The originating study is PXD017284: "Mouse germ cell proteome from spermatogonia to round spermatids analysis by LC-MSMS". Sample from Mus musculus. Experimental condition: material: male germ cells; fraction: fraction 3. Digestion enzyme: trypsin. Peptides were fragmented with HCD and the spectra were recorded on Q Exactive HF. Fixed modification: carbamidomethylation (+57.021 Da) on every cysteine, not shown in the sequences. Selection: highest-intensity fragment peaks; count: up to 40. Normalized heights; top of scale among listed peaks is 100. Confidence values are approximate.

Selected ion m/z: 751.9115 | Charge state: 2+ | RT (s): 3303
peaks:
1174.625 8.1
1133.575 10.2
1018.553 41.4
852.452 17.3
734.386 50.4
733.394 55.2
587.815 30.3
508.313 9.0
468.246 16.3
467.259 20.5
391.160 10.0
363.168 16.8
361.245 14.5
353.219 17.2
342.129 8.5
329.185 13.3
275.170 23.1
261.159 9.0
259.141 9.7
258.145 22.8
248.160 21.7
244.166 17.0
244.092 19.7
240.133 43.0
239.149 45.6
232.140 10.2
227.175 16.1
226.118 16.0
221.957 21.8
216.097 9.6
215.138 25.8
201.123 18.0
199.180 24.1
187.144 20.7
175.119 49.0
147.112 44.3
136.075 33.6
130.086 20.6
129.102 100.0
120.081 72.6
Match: QKIDPEVSAFLQK
Probability: 90%
Also possible: none found
Elemental formula: C68H111N17O21
Calculated mass: 1501.8140 Da
Mass error: -3.7 ppm
Backbone bonds with an ion: 4 of 12
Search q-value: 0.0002
Protein: Phosphomannomutase 1 (Pmm1, O35621)
Location: 29-41
Taxon: Mus musculus
Residues whose order the peaks leave open: Q1-I3, P5-L11
Ions assigned: immonium F 120.081 | y1-H2O+ 129.102 | y1-NH3+ 130.086 | y1+ 147.112 | b2-H2O+ 239.149 | b2-NH3+ 240.133 | y2-NH3+ 258.145 | y2+ 275.170 | DPE internal 342.129 | b3-NH3+ 353.219 | b4-H2O+ 467.259 | b4-NH3+ 468.246 | y9+ 1018.553 | y10+ 1133.575